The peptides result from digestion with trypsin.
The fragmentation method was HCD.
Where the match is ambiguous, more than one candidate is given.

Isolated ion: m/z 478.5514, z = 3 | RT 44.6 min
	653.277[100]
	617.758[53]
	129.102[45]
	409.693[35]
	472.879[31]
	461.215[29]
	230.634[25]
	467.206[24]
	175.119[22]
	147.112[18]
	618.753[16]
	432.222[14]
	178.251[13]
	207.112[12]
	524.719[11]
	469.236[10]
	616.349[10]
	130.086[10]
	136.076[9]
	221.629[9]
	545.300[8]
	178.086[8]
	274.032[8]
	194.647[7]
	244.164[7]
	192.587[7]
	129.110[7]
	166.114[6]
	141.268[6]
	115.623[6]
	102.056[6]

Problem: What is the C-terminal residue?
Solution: R, arginine.

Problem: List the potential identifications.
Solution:
#1 KAWDDNEDERR 99%

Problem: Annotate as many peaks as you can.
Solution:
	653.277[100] [y10^2+]
	617.758[53] [y9^2+]
	129.102[45] [?]
	409.693[35] [y6^2+]
	472.879[31] [prec-NH3^3+]
	461.215[29] [?]
	230.634[25] [y3^2+]
	467.206[24] [y7^2+]
	175.119[22] [y1]
	147.112[18] [?]
	618.753[16] [?]
	432.222[14] [?]
	178.251[13] [?]
	207.112[12] [?]
	524.719[11] [y8^2+]
	469.236[10] [?]
	616.349[10] [?]
	130.086[10] [?]
	136.076[9] [?]
	221.629[9] [y3-H2O^2+]
	545.300[8] [?]
	178.086[8] [?]
	274.032[8] [?]
	194.647[7] [?]
	244.164[7] [?]
	192.587[7] [?]
	129.110[7] [?]
	166.114[6] [y2^2+]
	141.268[6] [?]
	115.623[6] [?]
	102.056[6] [imm. E]

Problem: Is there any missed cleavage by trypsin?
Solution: The chain stayed uncut after K1 and R10, which makes 2.

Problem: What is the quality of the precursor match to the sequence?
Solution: That is an error of -0.5 ppm, since the calculated m/z is 478.5516.